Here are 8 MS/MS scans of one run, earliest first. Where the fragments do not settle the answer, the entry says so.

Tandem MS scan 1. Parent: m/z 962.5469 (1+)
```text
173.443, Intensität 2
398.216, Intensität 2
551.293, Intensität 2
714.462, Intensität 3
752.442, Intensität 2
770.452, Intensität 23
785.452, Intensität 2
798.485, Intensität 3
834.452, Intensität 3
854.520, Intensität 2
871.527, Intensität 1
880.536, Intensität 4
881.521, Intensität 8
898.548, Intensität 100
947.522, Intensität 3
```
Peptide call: GTM(ox)RGIIAK
Posterior probability: 60%
Other possibilities: something unlisted (prob. 40%)
Peak labels: {"398.22": "b4-CH4SO", "752.44": "b8-CH4SO", "898.55": "parent-CH4SO"}

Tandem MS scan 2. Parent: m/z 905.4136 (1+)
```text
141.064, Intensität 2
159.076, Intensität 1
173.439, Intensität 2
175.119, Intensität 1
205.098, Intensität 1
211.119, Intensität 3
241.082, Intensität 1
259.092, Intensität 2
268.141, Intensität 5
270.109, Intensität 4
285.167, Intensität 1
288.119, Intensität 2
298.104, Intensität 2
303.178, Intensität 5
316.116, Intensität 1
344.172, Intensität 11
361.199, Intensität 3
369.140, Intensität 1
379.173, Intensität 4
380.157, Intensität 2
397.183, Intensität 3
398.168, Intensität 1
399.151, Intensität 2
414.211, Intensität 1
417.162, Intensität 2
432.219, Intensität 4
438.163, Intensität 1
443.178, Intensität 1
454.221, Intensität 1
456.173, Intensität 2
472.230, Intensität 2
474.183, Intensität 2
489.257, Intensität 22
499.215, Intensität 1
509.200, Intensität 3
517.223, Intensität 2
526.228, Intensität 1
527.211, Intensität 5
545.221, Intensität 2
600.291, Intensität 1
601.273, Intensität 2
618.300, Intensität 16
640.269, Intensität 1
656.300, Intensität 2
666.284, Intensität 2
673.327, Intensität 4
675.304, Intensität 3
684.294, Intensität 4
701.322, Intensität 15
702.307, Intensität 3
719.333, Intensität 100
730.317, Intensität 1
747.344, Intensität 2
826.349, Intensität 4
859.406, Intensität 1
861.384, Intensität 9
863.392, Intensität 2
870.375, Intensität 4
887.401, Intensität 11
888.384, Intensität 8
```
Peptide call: GTEEGARW
Posterior probability: 99%
Other possibilities: none
Formula: C38H56N12O14; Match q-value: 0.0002
Peak labels: {"205.10": "y1", "361.20": "y2", "489.26": "y4", "618.30": "y5", "747.34": "y6", "159.08": "b2", "288.12": "b3", "417.16": "b4", "474.18": "b5", "545.22": "b6", "701.32": "b7", "472.23": "y4-NH3", "600.29": "y5-H2O", "601.27": "y5-NH3", "730.32": "y6-NH3", "399.15": "b4-H2O", "456.17": "b5-H2O", "527.21": "b6-H2O", "684.29": "b7-NH3", "517.22": "a6", "673.33": "a7", "887.40": "parent-H2O", "888.38": "parent-NH3", "285.17": "internal GAR", "298.10": "internal EEG-H2O", "316.12": "internal EEG", "414.21": "internal EGAR"}

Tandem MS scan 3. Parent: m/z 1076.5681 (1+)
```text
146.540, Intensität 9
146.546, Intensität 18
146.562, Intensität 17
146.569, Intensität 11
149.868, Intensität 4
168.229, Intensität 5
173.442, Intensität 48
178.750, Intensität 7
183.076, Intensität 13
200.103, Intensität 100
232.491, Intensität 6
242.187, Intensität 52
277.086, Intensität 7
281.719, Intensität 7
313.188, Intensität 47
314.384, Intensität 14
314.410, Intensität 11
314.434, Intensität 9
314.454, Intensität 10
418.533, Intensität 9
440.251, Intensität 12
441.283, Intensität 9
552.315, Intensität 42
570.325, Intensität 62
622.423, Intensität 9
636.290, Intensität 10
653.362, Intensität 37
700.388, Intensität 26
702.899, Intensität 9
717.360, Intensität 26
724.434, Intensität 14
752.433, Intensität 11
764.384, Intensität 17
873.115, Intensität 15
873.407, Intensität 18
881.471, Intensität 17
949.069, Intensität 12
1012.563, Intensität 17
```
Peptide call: AQIKEM(ox)VEL
Posterior probability: 99%
Other possibilities: none
Formula: C46H81N11O16S; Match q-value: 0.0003
Peak labels: {"636.29": "y5", "764.38": "y6", "200.10": "b2", "313.19": "b3", "441.28": "b4", "570.33": "b5", "717.36": "b6", "700.39": "y6-CH4SO", "552.32": "b5-H2O", "653.36": "b6-CH4SO", "752.43": "b7-CH4SO", "881.47": "b8-CH4SO", "1012.56": "parent-CH4SO", "242.19": "internal IK", "277.09": "internal EM(ox)"}

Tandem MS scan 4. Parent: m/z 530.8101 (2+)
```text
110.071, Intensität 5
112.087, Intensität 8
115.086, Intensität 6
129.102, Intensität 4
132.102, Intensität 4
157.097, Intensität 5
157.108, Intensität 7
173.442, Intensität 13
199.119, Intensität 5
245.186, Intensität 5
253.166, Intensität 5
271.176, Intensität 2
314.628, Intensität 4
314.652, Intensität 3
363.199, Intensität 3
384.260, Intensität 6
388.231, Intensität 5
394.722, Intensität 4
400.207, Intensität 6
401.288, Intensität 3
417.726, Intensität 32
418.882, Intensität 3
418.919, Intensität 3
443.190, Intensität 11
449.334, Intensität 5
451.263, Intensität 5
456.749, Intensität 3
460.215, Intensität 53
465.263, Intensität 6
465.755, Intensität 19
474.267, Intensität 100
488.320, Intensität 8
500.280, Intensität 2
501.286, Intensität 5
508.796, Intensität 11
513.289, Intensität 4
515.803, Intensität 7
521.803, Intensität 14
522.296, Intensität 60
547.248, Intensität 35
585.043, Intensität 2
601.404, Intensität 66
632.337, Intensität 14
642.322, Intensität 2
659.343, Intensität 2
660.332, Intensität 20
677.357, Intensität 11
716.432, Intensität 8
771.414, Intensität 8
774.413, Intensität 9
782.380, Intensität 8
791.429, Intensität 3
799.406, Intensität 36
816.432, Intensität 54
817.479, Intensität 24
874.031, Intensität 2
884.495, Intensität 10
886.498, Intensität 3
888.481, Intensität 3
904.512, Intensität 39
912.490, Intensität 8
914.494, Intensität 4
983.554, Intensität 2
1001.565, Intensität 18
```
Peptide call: RSTDSIRLL
Posterior probability: 99%
Other possibilities: none
Formula: C44H81N15O15; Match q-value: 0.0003
Peak labels: {"132.10": "y1", "245.19": "y2", "401.29": "y3", "601.40": "y5", "716.43": "y6", "817.48": "y7", "904.51": "y8", "460.22": "b4", "547.25": "b5", "660.33": "b6", "816.43": "b7", "465.26": "b8^2+", "384.26": "y3-NH3", "886.50": "y8-H2O", "443.19": "b4-NH3", "642.32": "b6-H2O", "799.41": "b7-NH3", "400.21": "b7-NH3^2+", "912.49": "b8-NH3", "456.75": "b8-NH3^2+", "632.34": "a6", "521.80": "parent-H2O^2+", "522.30": "parent-NH3^2+", "112.09": "imm(R-NH3)"}

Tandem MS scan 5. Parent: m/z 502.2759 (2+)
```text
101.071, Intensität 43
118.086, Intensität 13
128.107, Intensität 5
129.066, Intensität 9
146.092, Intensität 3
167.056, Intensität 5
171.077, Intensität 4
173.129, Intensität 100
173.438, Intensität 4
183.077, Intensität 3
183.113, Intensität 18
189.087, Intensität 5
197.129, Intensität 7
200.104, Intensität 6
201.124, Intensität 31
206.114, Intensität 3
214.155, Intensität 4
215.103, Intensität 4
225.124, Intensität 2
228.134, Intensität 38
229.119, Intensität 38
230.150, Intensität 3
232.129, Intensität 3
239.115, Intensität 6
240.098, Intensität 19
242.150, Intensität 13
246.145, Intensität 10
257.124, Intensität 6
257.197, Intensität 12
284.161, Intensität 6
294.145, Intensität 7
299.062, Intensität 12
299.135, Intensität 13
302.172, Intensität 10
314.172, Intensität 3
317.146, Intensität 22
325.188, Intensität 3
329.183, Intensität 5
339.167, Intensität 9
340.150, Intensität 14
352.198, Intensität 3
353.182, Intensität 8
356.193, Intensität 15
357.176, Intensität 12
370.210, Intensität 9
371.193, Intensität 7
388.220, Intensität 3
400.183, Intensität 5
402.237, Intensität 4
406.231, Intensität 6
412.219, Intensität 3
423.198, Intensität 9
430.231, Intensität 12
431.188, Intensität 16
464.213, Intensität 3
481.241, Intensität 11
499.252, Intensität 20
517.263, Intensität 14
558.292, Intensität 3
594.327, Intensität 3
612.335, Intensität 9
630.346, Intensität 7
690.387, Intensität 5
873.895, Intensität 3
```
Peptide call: TVTSQIQQV
Posterior probability: 99%
Other possibilities: none
Formula: C42H74N12O16; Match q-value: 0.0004
Peak labels: {"118.09": "y1", "246.15": "y2", "201.12": "b2", "302.17": "b3", "517.26": "b5", "630.35": "b6", "228.13": "y2-H2O", "229.12": "y2-NH3", "356.19": "y3-H2O", "357.18": "y3-NH3", "183.11": "b2-H2O", "284.16": "b3-H2O", "371.19": "b4-H2O", "499.25": "b5-H2O", "612.34": "b6-H2O", "173.13": "a2", "171.08": "internal TS-H2O", "189.09": "internal TS", "214.16": "internal QI-CO", "242.15": "internal QI", "257.12": "internal QQ", "299.14": "internal TSQ-H2O", "317.15": "internal TSQ", "329.18": "internal SQI", "370.21": "internal QIQ", "430.23": "internal TSQI", "101.07": "imm(Q)"}

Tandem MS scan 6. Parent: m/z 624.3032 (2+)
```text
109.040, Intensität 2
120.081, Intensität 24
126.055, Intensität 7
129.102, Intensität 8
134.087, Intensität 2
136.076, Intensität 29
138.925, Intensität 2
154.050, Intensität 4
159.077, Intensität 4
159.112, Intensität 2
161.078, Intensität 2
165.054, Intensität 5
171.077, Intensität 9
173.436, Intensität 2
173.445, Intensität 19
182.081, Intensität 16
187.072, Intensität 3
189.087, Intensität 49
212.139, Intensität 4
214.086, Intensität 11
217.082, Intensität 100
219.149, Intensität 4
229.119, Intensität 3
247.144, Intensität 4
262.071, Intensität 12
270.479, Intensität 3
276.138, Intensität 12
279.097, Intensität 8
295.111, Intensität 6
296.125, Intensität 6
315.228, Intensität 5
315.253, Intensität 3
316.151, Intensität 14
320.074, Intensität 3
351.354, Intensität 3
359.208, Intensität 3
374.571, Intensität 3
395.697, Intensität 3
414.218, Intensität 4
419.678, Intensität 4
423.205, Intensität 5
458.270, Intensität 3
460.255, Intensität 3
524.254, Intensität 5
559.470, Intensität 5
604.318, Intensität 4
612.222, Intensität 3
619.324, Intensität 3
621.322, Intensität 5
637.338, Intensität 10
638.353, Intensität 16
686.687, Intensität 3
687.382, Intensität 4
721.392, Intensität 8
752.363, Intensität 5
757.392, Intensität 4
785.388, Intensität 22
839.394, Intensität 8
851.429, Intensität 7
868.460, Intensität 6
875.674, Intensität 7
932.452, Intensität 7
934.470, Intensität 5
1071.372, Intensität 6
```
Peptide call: SEVFM(ox)KTLNY
Posterior probability: 99%
Other possibilities: none
Formula: C56H86N12O18S; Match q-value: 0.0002
Peak labels: {"182.08": "y1", "296.13": "y2", "638.35": "y5", "785.39": "y6", "932.45": "y7", "217.08": "b2", "316.15": "b3", "839.39": "b7", "279.10": "y2-NH3", "621.32": "y5-NH3", "721.39": "y6-CH4SO", "868.46": "y7-CH4SO", "934.47": "b8-H2O", "189.09": "a2", "219.15": "internal VF-CO", "229.12": "internal EV", "247.14": "internal VF", "276.14": "internal M(ox)K", "295.11": "internal FM(ox)", "423.21": "internal FM(ox)K", "524.25": "internal FM(ox)KT", "120.08": "imm(F)", "136.08": "imm(Y)"}

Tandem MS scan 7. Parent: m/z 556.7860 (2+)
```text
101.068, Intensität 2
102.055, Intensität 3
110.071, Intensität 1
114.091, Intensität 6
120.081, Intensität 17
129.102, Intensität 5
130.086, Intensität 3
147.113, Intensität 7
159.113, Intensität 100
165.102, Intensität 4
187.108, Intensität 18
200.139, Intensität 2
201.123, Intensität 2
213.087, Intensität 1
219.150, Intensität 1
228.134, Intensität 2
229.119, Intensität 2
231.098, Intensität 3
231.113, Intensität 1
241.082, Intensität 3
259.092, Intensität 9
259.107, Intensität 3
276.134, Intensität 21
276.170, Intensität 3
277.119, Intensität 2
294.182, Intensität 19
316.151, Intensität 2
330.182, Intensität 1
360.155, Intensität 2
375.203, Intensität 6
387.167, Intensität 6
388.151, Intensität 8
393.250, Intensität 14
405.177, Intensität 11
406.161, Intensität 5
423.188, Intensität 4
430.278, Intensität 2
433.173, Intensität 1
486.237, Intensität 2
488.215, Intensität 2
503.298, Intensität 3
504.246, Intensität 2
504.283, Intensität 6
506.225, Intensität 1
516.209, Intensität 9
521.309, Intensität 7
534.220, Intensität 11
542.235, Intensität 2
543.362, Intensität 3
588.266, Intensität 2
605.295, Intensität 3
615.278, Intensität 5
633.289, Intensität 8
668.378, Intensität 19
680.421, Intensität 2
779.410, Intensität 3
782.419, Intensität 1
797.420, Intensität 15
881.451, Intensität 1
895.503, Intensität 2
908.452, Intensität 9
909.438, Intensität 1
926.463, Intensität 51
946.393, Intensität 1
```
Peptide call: SVEEFQVFK
Posterior probability: 99%
Other possibilities: none
Formula: C52H77N11O16; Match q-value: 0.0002
Peak labels: {"147.11": "y1", "294.18": "y2", "393.25": "y3", "521.31": "y4", "668.38": "y5", "797.42": "y6", "926.46": "y7", "187.11": "b2", "316.15": "b3", "129.10": "y1-H2O", "130.09": "y1-NH3", "276.17": "y2-H2O", "503.30": "y4-H2O", "504.28": "y4-NH3", "779.41": "y6-H2O", "908.45": "y7-H2O", "909.44": "y7-NH3", "159.11": "a2", "200.14": "internal QV-CO", "201.12": "internal VE-CO", "228.13": "internal QV", "229.12": "internal VE", "231.10": "internal EE-CO", "241.08": "internal EE-H2O", "259.09": "internal EE", "259.11": "internal EF-H2O", "276.13": "internal FQ", "277.12": "internal EF", "375.20": "internal FQV", "387.17": "internal EFQ-H2O", "388.15": "internal EEF-H2O", "405.18": "internal EFQ", "406.16": "internal EEF", "504.25": "internal EFQV", "534.22": "internal EEFQ", "102.06": "imm(E)", "120.08": "imm(F)"}

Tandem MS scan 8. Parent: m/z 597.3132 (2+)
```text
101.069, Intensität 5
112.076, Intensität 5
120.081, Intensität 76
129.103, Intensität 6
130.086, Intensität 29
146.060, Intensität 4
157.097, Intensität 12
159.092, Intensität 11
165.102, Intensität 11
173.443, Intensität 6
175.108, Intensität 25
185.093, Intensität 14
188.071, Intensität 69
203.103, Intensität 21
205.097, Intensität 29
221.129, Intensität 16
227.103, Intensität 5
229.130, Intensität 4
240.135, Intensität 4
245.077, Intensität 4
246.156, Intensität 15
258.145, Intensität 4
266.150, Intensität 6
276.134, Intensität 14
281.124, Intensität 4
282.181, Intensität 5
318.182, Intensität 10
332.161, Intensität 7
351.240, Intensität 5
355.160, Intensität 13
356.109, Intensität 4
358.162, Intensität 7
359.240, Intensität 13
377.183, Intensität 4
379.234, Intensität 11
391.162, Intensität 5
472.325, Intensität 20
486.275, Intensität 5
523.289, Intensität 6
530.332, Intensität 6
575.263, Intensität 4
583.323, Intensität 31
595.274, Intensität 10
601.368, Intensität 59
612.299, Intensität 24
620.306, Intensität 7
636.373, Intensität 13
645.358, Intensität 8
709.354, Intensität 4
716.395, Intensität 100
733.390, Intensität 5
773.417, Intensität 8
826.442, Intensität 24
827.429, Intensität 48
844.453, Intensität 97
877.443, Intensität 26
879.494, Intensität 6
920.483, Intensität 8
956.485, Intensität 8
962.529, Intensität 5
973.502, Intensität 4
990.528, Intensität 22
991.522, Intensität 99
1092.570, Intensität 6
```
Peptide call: TTFQDELIRA
Posterior probability: 99%
Other possibilities: none
Formula: C52H84N14O18; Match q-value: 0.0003
Peak labels: {"246.16": "y2", "359.24": "y3", "472.33": "y4", "601.37": "y5", "716.40": "y6", "844.45": "y7", "991.52": "y8", "1092.57": "y9", "203.10": "b2", "229.13": "y2-NH3", "826.44": "y7-H2O", "827.43": "y7-NH3", "185.09": "b2-H2O", "332.16": "b3-H2O", "175.11": "a2", "245.08": "internal DE", "276.13": "internal FQ", "358.16": "internal DEL", "377.18": "internal TFQ", "391.16": "internal FQD", "120.08": "imm(F)"}
Probably co-isolated: KEPEQPPALW/2 at m/z 597.81, with y1 205.10, b2 258.15, y2 318.18, y4 486.28, y5 583.32, b5 612.30, b6 709.35, b8 877.44, b9 990.53

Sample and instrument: The sample material stems from Homo sapiens. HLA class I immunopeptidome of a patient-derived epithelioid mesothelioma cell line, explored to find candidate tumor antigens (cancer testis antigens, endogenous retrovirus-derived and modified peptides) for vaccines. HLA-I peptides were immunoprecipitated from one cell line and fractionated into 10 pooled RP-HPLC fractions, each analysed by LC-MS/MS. The peptides were analyzed without enzymatic digestion. MS used: Orbitrap Fusion.